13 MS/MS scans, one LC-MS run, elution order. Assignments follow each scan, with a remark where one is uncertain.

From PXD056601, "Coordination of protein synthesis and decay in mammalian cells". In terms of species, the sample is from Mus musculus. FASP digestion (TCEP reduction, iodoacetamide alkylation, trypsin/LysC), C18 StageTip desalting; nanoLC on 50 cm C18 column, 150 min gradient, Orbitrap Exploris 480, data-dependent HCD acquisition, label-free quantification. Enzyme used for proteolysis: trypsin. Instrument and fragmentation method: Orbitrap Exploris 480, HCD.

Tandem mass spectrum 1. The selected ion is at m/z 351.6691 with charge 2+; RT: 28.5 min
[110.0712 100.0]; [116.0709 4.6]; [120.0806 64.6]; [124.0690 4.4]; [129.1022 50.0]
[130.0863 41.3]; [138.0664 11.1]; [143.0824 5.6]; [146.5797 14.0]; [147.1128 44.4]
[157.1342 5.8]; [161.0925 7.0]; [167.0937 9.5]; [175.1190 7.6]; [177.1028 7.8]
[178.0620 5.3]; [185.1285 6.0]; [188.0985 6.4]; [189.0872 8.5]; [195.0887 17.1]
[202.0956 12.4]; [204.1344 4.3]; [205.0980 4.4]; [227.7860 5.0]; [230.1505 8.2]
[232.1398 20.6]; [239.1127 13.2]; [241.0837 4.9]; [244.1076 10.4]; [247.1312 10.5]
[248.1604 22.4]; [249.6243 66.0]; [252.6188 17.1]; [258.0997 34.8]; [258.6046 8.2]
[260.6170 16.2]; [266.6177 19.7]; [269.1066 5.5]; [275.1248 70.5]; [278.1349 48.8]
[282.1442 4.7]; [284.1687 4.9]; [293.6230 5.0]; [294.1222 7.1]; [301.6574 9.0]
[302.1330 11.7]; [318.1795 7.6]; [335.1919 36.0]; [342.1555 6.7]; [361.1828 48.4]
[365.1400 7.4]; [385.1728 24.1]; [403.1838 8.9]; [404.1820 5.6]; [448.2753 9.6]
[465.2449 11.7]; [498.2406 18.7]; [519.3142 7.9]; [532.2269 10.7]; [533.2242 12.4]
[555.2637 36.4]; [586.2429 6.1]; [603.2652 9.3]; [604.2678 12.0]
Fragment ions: no assignments
What it could be: not identified
Part of the spectrum fits: HHQEALSTK (3+), giving y1 147.1128, y2 248.1604, b2 275.1248, y3 335.1919, b3 403.1838, y4 448.2753, y5 519.3142, b4 532.2269, b5 603.2652

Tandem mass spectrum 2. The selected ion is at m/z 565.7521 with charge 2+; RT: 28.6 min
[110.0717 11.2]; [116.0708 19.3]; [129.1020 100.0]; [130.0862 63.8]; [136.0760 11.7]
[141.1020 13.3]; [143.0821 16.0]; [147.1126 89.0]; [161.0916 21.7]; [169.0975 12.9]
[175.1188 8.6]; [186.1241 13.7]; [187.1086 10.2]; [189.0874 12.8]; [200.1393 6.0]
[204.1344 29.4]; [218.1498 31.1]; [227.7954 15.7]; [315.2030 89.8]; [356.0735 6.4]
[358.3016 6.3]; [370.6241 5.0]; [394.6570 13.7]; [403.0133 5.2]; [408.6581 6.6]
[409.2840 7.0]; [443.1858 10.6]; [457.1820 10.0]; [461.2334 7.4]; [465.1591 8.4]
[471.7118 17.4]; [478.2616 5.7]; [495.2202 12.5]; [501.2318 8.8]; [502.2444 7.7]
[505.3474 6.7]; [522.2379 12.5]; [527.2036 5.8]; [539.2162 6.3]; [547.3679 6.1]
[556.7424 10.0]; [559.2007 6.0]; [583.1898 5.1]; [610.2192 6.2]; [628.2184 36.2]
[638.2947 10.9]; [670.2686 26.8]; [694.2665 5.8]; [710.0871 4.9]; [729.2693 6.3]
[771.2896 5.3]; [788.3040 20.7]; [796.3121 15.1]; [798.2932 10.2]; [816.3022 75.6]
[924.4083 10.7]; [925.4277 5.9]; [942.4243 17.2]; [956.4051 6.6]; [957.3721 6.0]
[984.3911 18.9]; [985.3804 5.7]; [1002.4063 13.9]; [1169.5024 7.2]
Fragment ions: no assignments
What it could be: not identified

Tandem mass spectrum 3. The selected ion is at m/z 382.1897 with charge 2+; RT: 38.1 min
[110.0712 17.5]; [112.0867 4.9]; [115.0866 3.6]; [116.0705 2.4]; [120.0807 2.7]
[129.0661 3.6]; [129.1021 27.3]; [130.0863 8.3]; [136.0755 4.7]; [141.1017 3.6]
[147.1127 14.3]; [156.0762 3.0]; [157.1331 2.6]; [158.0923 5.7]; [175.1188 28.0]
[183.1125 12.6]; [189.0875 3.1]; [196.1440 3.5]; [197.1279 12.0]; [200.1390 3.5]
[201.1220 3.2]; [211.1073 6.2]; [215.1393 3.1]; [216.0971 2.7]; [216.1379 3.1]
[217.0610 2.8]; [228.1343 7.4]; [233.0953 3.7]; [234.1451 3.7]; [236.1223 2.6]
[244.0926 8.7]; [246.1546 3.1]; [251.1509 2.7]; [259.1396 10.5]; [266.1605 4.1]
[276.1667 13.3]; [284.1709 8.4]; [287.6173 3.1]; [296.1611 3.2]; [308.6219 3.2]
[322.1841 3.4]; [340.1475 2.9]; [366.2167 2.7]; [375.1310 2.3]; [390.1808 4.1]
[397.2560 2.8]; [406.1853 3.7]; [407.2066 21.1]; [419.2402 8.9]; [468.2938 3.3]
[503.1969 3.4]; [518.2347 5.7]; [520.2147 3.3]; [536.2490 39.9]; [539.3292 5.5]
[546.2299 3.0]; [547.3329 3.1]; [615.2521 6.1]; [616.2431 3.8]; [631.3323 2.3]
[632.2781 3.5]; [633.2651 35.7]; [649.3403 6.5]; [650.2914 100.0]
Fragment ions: no assignments
What it could be: none found

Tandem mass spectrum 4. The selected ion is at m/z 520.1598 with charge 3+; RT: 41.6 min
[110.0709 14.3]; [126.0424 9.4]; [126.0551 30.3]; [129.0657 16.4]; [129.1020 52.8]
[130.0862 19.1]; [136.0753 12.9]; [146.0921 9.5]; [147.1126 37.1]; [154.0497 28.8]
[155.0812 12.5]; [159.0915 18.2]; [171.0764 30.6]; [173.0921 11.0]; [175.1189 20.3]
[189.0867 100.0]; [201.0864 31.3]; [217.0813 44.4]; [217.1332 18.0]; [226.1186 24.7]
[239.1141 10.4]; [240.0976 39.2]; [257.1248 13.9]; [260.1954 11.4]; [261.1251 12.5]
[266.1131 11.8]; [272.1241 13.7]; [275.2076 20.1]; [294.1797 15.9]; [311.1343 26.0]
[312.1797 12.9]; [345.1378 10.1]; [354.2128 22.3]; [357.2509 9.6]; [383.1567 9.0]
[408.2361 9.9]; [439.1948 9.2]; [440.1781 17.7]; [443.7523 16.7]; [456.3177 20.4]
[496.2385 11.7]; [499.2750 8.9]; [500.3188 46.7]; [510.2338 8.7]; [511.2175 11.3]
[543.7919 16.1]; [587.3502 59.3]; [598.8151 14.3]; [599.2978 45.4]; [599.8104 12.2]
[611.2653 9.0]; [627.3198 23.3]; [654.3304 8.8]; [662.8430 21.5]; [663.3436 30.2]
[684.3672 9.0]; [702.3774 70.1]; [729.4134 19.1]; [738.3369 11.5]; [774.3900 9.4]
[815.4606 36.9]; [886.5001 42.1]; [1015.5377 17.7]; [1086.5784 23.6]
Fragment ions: no assignments
What it could be: no confident match
Part of the spectrum fits: SEQQAEALDSPQKK (3+), giving y1 147.1126, b2 217.0813, y2 275.2076, b3 345.1378, y4 500.3188, y5 587.3502, y6 702.3774, y7 815.4606, y8 886.5001, y9 1015.5377, y10 1086.5784

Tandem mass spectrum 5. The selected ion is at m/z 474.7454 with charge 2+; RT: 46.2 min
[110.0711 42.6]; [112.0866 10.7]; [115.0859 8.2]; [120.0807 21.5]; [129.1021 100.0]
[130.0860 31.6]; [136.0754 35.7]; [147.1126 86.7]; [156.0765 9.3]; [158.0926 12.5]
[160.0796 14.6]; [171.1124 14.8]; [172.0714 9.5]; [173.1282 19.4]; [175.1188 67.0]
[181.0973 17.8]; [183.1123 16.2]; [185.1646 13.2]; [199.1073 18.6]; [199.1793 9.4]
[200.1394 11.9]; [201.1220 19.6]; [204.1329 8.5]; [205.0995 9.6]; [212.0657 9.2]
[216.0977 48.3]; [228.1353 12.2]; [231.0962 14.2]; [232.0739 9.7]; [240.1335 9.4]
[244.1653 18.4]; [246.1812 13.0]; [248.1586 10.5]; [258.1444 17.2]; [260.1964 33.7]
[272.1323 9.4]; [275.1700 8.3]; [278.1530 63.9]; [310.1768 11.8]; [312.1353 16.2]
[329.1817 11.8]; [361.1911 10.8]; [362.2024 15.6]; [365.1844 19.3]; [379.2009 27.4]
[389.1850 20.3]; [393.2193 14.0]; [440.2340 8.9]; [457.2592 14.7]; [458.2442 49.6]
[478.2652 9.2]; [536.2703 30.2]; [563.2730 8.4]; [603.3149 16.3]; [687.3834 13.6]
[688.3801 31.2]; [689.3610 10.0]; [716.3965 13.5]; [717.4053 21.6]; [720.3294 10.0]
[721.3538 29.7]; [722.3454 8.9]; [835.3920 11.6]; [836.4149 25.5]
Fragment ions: no assignments
What it could be: no peptide assigned

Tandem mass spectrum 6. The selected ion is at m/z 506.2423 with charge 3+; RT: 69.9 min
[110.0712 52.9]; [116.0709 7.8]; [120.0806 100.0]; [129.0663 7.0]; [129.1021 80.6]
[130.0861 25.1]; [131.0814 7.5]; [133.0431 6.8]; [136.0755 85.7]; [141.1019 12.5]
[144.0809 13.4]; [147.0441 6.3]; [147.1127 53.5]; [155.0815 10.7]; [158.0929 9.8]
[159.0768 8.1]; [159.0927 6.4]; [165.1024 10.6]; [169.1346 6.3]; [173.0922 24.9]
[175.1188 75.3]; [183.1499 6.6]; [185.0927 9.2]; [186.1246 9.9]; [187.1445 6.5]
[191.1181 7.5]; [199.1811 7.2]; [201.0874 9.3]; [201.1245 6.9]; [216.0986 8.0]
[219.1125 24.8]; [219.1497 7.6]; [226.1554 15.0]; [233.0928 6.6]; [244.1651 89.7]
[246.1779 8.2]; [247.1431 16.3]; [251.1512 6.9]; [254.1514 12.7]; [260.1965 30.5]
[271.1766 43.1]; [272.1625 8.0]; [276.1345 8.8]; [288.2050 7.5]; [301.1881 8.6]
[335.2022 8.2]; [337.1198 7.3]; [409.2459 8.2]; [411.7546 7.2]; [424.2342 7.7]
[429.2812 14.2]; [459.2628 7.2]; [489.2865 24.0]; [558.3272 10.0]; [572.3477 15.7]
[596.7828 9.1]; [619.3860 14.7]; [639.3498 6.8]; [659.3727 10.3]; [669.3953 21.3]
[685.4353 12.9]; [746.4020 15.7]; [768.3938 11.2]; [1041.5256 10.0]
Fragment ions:
ion	m/z
y1 +K	147.1127
y2 +L	260.1965
y5 +QNH	639.3498
y6 +E	768.3938
y8 +C[+57.0215]L	1041.5256
b2 +AE	201.0874
y1-H2O	129.1021
y1-NH3	130.0861
a2	173.0922
Imm-H	110.0712
Imm-F	120.0806
Imm-C(cam)	133.0431
What it could be:
#1 AEFQC[+57.0215]LEQNHLK (60%)
#2 something else (40%)

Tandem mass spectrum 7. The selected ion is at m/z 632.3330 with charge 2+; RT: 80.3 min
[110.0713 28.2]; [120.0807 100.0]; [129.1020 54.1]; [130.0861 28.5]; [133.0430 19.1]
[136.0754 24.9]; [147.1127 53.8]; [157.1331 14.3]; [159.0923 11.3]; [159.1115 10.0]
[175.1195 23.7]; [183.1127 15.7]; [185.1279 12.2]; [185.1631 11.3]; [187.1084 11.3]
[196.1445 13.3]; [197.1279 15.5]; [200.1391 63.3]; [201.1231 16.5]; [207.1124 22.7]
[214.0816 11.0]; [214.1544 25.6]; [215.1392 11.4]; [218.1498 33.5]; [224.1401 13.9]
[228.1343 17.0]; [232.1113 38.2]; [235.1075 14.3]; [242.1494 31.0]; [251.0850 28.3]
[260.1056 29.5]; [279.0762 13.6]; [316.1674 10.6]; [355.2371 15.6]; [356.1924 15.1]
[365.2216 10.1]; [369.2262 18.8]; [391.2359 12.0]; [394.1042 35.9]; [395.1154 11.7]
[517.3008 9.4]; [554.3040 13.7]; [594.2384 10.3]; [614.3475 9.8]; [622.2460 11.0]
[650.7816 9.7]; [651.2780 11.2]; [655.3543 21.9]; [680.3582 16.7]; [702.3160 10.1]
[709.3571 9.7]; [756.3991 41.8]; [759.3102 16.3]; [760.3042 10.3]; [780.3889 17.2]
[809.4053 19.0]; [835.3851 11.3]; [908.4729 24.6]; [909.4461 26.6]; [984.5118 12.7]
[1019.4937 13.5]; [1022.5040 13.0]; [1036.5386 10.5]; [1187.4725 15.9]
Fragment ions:
ion	m/z
y1 +K	147.1127
y2 +A	218.1498
y3 +F	365.2216
y6 +TNE	709.3571
y7 +A	780.3889
y8 +E	909.4461
y9 +I	1022.5040
b2 +QL	242.1494
b3 +I	355.2371
y1-H2O	129.1020
y1-NH3	130.0861
y2-H2O	200.1391
y2-NH3	201.1231
b2-H2O	224.1401
a2	214.1544
Imm-F	120.0807
What it could be:
#1 QLIEATNEFAK (95%)
Molecular formula: C56H90N14O19 | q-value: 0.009
Probably mixed in: NLQVEYEQLK (2+), giving b2 228.1343, b3 356.1924, y4 517.3008, y5 680.3582, y6 809.4053, y7 908.4729

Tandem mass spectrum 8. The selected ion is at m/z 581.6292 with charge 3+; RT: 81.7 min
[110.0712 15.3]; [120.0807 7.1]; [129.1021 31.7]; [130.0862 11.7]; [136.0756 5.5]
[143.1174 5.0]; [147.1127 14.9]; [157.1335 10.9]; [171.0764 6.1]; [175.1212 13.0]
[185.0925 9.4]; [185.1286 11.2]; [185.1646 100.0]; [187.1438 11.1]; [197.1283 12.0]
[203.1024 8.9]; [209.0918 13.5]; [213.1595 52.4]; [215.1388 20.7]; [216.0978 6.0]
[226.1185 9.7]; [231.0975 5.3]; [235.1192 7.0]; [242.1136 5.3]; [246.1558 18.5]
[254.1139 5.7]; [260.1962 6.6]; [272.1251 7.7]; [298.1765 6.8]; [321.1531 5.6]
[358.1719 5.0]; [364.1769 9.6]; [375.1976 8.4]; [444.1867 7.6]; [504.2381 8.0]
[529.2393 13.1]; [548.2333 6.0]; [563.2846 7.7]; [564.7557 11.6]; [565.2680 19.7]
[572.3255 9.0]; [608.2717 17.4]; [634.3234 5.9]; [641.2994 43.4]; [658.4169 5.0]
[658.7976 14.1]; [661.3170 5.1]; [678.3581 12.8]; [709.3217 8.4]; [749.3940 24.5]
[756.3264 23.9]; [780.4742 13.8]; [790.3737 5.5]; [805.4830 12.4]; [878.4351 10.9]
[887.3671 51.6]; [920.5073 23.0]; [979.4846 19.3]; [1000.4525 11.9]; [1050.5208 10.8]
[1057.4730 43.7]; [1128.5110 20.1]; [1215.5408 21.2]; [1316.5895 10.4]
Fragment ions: no assignments
What it could be: unknown
Part of the spectrum fits: IATEAIENFR (2+), giving b2 185.1286, y5 678.3581, y6 749.3940, y7 878.4351, y8 979.4846, y9 1050.5208

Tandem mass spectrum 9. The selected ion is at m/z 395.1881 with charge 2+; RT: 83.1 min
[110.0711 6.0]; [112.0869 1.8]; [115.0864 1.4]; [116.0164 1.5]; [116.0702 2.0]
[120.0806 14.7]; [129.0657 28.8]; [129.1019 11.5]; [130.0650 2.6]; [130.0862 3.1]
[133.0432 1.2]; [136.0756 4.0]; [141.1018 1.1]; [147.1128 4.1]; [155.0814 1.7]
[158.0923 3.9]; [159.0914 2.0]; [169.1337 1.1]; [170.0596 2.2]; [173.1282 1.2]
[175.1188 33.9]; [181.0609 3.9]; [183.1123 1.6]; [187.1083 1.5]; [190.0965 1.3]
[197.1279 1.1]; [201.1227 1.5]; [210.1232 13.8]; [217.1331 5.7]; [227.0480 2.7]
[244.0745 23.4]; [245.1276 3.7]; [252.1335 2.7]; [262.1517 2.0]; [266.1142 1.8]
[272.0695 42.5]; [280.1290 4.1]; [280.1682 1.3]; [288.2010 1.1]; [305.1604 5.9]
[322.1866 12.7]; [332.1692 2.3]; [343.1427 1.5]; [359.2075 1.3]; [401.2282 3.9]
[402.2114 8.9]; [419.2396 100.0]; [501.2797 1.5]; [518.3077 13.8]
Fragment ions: no assignments
What it could be: none found

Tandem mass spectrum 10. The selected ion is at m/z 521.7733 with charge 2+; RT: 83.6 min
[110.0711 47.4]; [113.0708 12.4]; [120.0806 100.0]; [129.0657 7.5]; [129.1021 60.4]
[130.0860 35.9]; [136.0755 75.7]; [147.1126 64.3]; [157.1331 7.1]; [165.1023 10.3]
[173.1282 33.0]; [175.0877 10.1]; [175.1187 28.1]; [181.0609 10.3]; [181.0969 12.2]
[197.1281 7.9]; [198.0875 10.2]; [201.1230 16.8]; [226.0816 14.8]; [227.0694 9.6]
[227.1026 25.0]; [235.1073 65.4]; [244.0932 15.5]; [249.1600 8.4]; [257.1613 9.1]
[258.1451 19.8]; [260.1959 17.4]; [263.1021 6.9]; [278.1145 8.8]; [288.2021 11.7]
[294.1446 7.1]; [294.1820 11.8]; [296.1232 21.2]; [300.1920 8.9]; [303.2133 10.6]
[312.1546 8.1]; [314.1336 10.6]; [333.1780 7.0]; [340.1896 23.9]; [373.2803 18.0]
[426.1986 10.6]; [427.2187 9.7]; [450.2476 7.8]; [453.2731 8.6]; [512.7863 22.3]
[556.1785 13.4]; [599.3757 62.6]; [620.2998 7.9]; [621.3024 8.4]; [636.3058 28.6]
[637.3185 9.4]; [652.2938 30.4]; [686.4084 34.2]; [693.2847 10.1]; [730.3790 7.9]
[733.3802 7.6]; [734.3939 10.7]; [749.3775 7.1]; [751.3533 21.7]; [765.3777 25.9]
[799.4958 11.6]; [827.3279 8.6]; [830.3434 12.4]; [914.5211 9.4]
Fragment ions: no assignments
What it could be: not identified
Part of the spectrum fits: QDLSPELLK (2+), giving y1 147.1126, b2 244.0932, y2 260.1959, y3 373.2803, y5 599.3757, y6 686.4084, y7 799.4958, y8 914.5211

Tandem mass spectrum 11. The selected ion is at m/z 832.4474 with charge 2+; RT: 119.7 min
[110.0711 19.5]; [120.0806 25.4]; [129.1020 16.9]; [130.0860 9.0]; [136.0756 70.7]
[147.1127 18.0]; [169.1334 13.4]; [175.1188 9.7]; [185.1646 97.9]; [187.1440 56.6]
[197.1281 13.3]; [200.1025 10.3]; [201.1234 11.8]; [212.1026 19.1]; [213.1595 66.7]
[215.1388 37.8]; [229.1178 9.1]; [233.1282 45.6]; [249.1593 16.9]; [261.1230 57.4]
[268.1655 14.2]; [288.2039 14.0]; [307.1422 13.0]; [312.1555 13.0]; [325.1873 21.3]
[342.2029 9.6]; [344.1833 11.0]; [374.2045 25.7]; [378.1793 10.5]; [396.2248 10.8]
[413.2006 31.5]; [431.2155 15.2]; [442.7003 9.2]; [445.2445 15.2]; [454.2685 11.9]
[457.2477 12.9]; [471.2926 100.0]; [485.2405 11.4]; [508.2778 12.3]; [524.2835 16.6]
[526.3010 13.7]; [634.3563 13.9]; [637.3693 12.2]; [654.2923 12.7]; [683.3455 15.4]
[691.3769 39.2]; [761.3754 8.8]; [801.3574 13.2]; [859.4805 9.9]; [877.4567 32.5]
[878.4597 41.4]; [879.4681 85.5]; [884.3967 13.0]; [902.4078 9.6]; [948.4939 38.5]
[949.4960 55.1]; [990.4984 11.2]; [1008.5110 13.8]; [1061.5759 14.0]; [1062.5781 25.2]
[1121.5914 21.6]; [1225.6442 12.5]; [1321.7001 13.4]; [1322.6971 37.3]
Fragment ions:
ion	m/z
y1 +K	147.1127
y4 +PNL	471.2926
y5 +Y	634.3563
y6 +G	691.3769
y7 +W	877.4567
y8 +A	948.4939
y9 +I	1061.5759
y11 +PY	1321.7001
b2 +IV	213.1595
b3 +E	342.2029
y1-H2O	129.1020
y1-NH3	130.0860
y4-NH3	454.2685
a2	185.1646
internal-PNL	325.1873
internal-PYI	374.2045
internal-PYIA	445.2445
Imm-Y	136.0756
y7 13C	878.4597
y8 13C	949.4960
y9 13C	1062.5781
y11 13C	1322.6971
What it could be:
#1 IVEPYIAWGYPNLK at M+1 (90%)
Molecular formula: C82H119N17O20

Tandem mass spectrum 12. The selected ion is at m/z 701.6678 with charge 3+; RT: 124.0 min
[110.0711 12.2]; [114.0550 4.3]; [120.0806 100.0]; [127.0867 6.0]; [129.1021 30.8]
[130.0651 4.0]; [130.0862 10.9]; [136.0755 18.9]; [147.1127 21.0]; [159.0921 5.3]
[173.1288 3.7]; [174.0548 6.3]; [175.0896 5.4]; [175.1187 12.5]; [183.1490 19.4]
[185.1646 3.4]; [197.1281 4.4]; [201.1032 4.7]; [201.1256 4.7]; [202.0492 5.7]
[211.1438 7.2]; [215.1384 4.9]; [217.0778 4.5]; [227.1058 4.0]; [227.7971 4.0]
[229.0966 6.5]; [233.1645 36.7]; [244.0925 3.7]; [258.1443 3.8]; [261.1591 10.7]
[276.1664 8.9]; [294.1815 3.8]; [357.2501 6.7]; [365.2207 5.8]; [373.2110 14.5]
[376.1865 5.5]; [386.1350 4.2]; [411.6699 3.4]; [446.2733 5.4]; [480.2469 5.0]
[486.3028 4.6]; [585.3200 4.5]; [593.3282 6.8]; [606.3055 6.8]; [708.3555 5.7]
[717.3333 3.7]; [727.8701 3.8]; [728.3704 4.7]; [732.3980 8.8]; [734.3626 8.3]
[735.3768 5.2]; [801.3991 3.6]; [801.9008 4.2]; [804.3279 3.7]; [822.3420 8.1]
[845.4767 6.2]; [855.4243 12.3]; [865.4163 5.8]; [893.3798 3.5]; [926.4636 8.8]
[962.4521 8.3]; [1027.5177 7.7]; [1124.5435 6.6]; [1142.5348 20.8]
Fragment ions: no assignments
What it could be: no reliable match

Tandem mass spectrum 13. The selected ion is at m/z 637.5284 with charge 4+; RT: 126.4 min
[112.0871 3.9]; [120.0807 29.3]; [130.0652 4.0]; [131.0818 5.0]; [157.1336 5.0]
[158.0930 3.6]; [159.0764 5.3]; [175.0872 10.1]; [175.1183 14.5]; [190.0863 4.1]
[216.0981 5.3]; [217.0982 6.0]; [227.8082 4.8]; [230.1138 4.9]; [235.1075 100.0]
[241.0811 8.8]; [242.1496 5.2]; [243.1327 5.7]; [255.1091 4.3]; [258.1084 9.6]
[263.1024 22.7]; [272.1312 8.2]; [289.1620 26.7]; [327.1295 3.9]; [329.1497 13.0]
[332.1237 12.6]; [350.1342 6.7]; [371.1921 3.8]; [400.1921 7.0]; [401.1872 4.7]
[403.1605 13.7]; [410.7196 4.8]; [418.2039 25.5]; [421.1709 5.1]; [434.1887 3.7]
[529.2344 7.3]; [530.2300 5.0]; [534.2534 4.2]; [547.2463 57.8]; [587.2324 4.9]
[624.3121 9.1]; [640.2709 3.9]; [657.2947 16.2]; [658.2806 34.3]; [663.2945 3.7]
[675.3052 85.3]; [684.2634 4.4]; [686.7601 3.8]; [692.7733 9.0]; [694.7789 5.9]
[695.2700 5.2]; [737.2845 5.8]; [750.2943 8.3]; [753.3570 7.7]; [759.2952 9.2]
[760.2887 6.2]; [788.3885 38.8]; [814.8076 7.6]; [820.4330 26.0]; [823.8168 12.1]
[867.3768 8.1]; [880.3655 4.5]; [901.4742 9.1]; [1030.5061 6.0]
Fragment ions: no assignments
What it could be: none found